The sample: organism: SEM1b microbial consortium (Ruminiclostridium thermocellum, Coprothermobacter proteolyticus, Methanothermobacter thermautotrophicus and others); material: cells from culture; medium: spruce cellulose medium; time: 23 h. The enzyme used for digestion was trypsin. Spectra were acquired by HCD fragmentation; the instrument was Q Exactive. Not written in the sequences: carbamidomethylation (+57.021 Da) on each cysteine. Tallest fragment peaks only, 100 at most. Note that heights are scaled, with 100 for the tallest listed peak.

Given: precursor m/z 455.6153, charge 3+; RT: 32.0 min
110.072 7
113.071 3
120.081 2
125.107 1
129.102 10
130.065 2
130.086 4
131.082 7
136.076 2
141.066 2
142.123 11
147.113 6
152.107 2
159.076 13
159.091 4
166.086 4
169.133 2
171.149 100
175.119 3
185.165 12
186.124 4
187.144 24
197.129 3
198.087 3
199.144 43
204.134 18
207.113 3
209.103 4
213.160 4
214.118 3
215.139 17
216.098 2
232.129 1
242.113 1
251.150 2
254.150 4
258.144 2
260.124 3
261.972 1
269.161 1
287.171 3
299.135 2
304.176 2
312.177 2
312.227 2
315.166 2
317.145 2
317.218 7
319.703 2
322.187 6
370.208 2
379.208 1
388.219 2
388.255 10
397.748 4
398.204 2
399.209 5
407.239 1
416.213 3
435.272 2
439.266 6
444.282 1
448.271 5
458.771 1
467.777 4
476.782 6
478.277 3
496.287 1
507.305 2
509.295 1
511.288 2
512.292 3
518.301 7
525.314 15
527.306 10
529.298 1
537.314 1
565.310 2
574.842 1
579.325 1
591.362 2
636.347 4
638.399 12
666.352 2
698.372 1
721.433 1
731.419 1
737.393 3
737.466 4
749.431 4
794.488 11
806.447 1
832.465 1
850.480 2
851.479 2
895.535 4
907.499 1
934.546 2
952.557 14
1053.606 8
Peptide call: VVITGTGVIHALGK
Estimated probability: 0.99
Alternatives: nothing close
Modifications: none; Calculated mass: 1363.8187 Da; Bonds covered: 12 of 13; Protein's organism: Thermoclostridium stercorarium; Neutral mass: 1363.824 Da; Order taken from the database: none
Fragment assignments: 110.072 = imm. H; 129.102 = y1-H2O; 130.086 = y1-NH3; 131.082 = internal TG-CO; 141.066 = internal TG-H2O; 147.113 = y1; 159.076 = internal TG; 171.149 = a2; 185.165 = internal VI-CO; 186.124 = y2-H2O; 187.144 = internal IT-CO; 197.129 = internal IT-H2O; 198.087 = internal GTG-H2O; 199.144 = b2; 204.134 = y2; 209.103 = internal HA; 213.160 = internal VI; 215.139 = internal IT; 216.098 = internal GTG; 242.113 = internal TGT-H2O; 251.150 = internal IH; 258.144 = internal TGV; 260.124 = internal TGT; 312.227 = b3; 315.166 = internal GTGV; 317.145 = internal TGTG; 317.218 = y3; 319.703 = y6^2+; 322.187 = internal IHA; 379.208 = internal HALG; 388.255 = y4; 397.748 = y8^2+; 407.239 = internal GVIH; 435.272 = internal IHAL; 439.266 = y9-H2O^2+; 448.271 = y9^2+; 467.777 = y10-H2O^2+; 476.782 = y10^2+; 518.301 = y11-H2O^2+; 525.314 = y5; 527.306 = y11^2+; 574.842 = y12-H2O^2+; 638.399 = y6; 737.466 = y7; 794.488 = y8; 895.535 = y9; 934.546 = y10-H2O; 952.557 = y10; 1053.606 = y11